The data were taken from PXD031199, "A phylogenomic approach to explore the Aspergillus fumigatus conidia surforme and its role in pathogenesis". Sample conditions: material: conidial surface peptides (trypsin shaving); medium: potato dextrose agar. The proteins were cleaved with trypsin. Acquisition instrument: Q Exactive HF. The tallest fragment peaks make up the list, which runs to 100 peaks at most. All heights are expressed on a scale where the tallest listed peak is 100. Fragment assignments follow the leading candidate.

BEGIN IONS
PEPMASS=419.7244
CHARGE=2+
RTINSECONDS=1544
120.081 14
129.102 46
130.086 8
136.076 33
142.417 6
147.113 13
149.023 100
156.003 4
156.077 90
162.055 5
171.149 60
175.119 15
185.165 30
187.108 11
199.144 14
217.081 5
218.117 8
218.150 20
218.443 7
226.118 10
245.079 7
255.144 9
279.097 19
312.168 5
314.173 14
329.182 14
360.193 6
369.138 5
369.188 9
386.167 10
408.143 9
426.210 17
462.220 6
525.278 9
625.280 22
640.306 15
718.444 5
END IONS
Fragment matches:
* 156.077 = y1
* 171.149 = a2
* 199.144 = b2
* 255.144 = y2
* 312.168 = y3
* 314.173 = b3
* 369.188 = y4
* 426.210 = y5
* 525.278 = y6
* 640.306 = y7
Interpretation: VVDVGGGVH - 99%
Mods: none
Precursor error: -0.3 ppm
Share of listed intensity explained: 36%
Bond coverage: 7 of 8
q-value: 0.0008
Residues the ladder does not order: none